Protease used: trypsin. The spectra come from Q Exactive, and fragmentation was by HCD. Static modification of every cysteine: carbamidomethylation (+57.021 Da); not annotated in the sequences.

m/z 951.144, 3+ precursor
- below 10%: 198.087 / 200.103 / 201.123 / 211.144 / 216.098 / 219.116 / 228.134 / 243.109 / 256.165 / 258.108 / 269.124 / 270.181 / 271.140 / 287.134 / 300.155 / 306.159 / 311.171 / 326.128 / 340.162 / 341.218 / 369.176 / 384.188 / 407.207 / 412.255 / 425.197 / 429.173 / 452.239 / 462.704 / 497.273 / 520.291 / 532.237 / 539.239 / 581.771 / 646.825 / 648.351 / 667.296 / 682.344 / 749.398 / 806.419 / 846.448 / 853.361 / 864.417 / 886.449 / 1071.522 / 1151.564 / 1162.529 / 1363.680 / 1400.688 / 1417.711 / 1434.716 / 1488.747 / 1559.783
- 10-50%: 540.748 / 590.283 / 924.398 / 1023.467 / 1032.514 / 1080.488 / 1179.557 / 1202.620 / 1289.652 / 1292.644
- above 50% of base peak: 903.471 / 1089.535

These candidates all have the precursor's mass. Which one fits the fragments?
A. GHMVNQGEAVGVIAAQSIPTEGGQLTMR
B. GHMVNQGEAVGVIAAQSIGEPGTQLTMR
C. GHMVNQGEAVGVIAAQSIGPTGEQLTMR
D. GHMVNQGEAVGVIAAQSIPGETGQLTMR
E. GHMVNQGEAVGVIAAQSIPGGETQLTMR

Option B.

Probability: 0.99
Annotated peaks:
* 198.09 = internal-QS-18
* 200.10 = internal-AQ
* 201.12 = internal-SI
* 216.10 = internal-QS
* 228.13 = internal-AVG
* 243.11 = internal-NQ
* 256.17 = internal-VGV
* 258.11 = internal-GEA
* 269.12 = internal-AQS-18
* 270.18 = internal-GVI
* 271.14 = internal-AAQ
* 287.13 = internal-AQS
* 300.16 = internal-EAV
* 306.16 = y2
* 326.13 = b3
* 341.22 = internal-GVIA
* 384.19 = internal-PGTQ
* 407.21 = y3
* 425.20 = b4
* 429.17 = internal-NQGE
* 452.24 = y8(2+)
* 462.70 = b9(2+)
* 497.27 = internal-PGTQL
* 520.29 = y4
* 532.24 = b11-17(2+)
* 539.24 = b5
* 540.75 = b11(2+)
* 581.77 = b12-17(2+)
* 590.28 = b12(2+)
* 646.83 = b13(2+)
* 648.35 = y5
* 667.30 = b6
* 682.34 = b14(2+)
* 749.40 = y6
* 806.42 = y7
* 853.36 = b8
* 886.45 = y8-17
* 903.47 = y8
* 924.40 = b9
* 1023.47 = b10
* 1032.51 = y9
* 1071.52 = y10-18
* 1080.49 = b11
* 1089.54 = y10
* 1151.56 = a12
* 1162.53 = b12-17
* 1179.56 = b12
* 1202.62 = y11
* 1289.65 = y12
* 1292.64 = b13
* 1363.68 = b14
* 1400.69 = y13-17
* 1417.71 = y13
* 1434.72 = b15
* 1488.75 = y14
* 1559.78 = y15